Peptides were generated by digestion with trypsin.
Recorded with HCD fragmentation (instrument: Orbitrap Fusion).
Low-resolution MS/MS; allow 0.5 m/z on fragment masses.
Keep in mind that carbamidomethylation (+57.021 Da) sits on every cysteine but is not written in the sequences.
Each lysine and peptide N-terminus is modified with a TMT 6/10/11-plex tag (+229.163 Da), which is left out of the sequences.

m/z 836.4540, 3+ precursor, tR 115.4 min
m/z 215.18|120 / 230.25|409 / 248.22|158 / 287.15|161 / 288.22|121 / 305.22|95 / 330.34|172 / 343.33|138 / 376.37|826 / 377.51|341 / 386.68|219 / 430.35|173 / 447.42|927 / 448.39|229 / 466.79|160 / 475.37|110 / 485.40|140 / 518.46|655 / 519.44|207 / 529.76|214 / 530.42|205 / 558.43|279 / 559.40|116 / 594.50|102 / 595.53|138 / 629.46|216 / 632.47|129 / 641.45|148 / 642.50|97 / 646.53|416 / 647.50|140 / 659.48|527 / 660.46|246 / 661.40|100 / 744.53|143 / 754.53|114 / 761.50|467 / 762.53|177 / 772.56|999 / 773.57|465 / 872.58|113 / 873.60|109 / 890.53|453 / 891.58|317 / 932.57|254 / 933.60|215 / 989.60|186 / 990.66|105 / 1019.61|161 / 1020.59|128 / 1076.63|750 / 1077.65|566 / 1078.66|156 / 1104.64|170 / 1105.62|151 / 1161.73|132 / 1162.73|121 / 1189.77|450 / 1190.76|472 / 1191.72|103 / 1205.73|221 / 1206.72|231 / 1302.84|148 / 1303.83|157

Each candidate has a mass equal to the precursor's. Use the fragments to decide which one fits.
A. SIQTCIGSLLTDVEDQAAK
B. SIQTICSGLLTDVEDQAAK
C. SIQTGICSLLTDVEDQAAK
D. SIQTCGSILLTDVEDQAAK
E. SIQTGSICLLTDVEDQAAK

B.

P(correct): 99%
Peak identities: {"y(1)": 376.37, "y(2)": 447.42, "y(3)": 518.46, "y(4)": 646.53, "y(5)": 761.50, "y(6)": 890.53, "y(7)": 989.60, "y(8)": 1104.64, "y(9)": 1205.73, "b(2)": 430.35, "b(3)": 558.43, "b(4)": 659.48, "b(5)": 772.56, "b(6)": 932.57, "b(7)": 1019.61, "b(8)": 1076.63, "b(9)": 1189.77, "b(9)^2": 595.53, "b(10)": 1302.84, "y(4)-17": 629.46, "y(6)-18": 872.58, "y(9)-18^2": 594.50, "b(4)-18": 641.45, "b(5)-18": 754.53, "a(3)": 530.42, "y(5)-17 or a(5)": 744.53, "y(2)+i": 448.39, "y(3)+i": 519.44, "b(3)+i": 559.40, "y(4)+i": 647.50, "b(4)+i": 660.46, "y(5)+i": 762.53, "b(5)+i": 773.57, "y(6)+i": 891.58, "y(7)+i": 990.66, "b(7)+i": 1020.59, "b(8)+i": 1077.65, "y(8)+i": 1105.62}